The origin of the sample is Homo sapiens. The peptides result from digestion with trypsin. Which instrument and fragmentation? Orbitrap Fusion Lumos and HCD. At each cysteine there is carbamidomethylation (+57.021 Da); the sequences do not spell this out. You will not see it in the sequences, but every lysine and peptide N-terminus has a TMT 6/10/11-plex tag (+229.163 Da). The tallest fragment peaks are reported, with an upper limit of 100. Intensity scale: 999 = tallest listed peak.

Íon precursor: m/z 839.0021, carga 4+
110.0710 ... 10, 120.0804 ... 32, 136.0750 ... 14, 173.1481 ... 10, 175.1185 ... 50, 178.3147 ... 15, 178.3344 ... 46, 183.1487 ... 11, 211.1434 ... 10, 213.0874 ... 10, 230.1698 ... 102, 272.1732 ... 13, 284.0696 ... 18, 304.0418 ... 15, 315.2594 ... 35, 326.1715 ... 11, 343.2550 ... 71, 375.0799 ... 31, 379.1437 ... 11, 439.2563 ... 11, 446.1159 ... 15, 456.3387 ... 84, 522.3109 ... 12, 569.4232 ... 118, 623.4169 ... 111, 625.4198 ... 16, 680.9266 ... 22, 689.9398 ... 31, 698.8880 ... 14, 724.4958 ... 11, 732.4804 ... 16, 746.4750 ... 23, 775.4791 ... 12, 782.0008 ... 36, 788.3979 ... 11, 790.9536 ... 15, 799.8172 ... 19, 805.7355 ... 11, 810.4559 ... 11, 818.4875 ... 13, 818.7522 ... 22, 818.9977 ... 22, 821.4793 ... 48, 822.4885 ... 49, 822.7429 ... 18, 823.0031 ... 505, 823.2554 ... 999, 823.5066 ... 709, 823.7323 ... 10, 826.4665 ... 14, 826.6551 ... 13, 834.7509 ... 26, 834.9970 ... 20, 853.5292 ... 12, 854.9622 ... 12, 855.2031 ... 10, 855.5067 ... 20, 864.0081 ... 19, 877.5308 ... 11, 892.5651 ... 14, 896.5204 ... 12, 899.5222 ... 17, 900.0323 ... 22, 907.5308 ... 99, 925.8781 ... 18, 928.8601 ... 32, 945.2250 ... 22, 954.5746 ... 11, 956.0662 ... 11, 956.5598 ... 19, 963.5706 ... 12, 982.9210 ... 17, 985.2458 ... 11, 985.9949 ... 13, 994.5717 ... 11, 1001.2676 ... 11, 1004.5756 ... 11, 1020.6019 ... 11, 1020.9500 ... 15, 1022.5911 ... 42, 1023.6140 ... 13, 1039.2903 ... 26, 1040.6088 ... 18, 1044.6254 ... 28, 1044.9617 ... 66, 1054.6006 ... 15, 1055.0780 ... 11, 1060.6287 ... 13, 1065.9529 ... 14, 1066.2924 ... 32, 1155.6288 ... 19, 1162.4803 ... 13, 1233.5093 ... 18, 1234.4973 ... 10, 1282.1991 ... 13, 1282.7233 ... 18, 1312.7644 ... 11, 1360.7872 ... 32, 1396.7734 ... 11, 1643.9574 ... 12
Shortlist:
1. IILPPEKELAM(ox)PGEDLKFNLILR | 99%
Theoretical neutral mass: 3351.9812 Da
Precursor mass error: -0.6 ppm
Backbone bonds with an ion: 15 of 22
Taxon: Homo sapiens
Neutral mass: 3351.979 Da
Labelled peaks:
m/z 823.2554: precursor-64^4 M+1
m/z 823.5066: precursor-64^4 M+2
m/z 823.0031: precursor-64^4
m/z 569.4232: b3
m/z 623.4169: y8^2
m/z 230.1698: cleaved tag
m/z 456.3387: b2
m/z 343.2550: b1
m/z 175.1185: y1
m/z 822.4885: y12^2
m/z 1022.5911: b21^3
m/z 782.0008: b10^2
m/z 315.2594: a1
m/z 928.8601: y20^3
m/z 120.0804: immonium F
m/z 689.9398: b8^2
m/z 834.7509: precursor-17^4
m/z 746.4750: b9^2
m/z 680.9266: y9^2
m/z 855.5067: b11^2
m/z 834.9970: precursor-17^4 M+1
m/z 625.4198: b7^2
m/z 1054.6006: b15^2
m/z 892.5651: b6
m/z 775.4791: y6
m/z 896.5204: y19^3
m/z 1643.9574: y12